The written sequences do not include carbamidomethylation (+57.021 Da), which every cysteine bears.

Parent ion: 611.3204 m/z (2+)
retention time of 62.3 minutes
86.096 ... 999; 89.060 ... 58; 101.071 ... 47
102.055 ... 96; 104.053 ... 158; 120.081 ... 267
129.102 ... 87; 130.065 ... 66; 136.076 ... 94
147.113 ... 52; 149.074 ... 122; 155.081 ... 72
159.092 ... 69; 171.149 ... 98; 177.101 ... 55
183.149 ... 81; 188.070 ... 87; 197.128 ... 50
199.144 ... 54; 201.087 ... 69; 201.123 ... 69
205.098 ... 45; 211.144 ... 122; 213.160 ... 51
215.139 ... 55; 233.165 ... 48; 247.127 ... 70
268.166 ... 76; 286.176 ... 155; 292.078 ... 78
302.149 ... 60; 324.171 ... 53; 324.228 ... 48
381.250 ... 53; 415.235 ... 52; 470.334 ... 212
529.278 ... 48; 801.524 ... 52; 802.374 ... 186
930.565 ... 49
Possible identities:
1. MCEAFIPLLK	0.90
Chemical formula: C56H92N12O14S2; Theoretical neutral mass: 1220.6297 Da; Precursor error: -2.9 ppm; Explained intensity: 56%; Cleavages seen: 4 of 9; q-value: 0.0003
Identified fragments:
86.096 ... 999 (Imm-L/I); 89.060 ... 58 (unknown); 101.071 ... 47 (unknown)
102.055 ... 96 (Imm-E); 104.053 ... 158 (Imm-M); 120.081 ... 267 (Imm-F)
129.102 ... 87 (y1-H2O); 130.065 ... 66 (unknown); 136.076 ... 94 (unknown)
147.113 ... 52 (y1); 149.074 ... 122 (unknown); 155.081 ... 72 (unknown)
159.092 ... 69 (unknown); 171.149 ... 98 (unknown); 177.101 ... 55 (unknown)
183.149 ... 81 (int IP-CO); 188.070 ... 87 (unknown); 197.128 ... 50 (unknown)
199.144 ... 54 (unknown); 201.087 ... 69 (int EA); 201.123 ... 69 (unknown)
205.098 ... 45 (unknown); 211.144 ... 122 (int IP); 213.160 ... 51 (unknown)
215.139 ... 55 (unknown); 233.165 ... 48 (unknown); 247.127 ... 70 (unknown)
268.166 ... 76 (unknown); 286.176 ... 155 (unknown); 292.078 ... 78 (b2)
302.149 ... 60 (unknown); 324.171 ... 53 (unknown); 324.228 ... 48 (int IPL)
381.250 ... 53 (unknown); 415.235 ... 52 (unknown); 470.334 ... 212 (y4)
529.278 ... 48 (unknown); 801.524 ... 52 (y7); 802.374 ... 186 (unknown)
930.565 ... 49 (y8)

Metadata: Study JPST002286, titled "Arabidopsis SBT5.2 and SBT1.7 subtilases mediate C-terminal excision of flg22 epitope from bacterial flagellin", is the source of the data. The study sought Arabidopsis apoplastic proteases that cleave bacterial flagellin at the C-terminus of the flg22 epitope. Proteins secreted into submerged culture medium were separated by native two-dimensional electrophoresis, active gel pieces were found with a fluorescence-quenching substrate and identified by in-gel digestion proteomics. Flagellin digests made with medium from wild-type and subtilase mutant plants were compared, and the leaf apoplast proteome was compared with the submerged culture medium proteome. Conditions of this sample: organism: Arabidopsis thaliana; strain: Columbia; material: leaf apoplastic fluid; genotype: wild type; extract: Lys-C/trypsin digest. Proteins were proteolysed with trypsin. Fragment spectra were generated by HCD and measured on Q Exactive.